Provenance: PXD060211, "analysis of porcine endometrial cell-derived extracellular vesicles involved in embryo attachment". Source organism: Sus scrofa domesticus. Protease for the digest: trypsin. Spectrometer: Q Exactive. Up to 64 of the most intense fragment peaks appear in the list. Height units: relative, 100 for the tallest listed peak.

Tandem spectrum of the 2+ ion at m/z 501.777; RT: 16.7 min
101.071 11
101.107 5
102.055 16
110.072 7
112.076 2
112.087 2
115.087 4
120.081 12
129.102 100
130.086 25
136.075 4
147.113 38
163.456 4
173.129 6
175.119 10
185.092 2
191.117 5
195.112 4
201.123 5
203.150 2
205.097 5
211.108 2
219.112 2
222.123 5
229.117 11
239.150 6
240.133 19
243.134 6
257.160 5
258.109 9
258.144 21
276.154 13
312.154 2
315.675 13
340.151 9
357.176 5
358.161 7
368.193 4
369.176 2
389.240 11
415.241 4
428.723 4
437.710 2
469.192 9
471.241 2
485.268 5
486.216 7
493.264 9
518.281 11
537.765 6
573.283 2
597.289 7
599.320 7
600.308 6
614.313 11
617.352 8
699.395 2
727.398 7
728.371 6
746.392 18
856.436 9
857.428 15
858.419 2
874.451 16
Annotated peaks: y(1) +K at 147.113; y(2) +E at 276.154; y(3) +I at 389.240; y(4) +E at 518.281; y(5) +V at 617.352; y(6) +E at 746.392; y(7) +Q at 874.451; b(2) +KQ at 257.160; b(4) +EV at 485.268; b(5) +E at 614.313; b(6) +I at 727.398; b(7) +E at 856.436; b(7)^2 at 428.723; y(1)-18 at 129.102; y(1)-17 at 130.086; y(2)-18 at 258.144; y(7)-17 at 857.428; b(2)-18 at 239.150; b(2)-17 at 240.133; b(3)-18 at 368.193; b(3)-17 at 369.176; b(5)-17 at 597.289; a(1) at 101.107; parent-17^2 at 493.264; int. EV-28 at 201.123; int. EV-18 at 211.108; int. EV at 229.117; int. EI at 243.134; int. QE at 258.109; int. EVE-18 at 340.151; int. QEV at 357.176; int. EVE at 358.161; int. EVEI at 471.241; int. QEVE at 486.216; imm(Q) at 101.071; imm(E) at 102.055
Rank 1: KQEVEIEK (99%)
Calculated mass: 1001.5393 Da | Cleavages seen: 7 of 7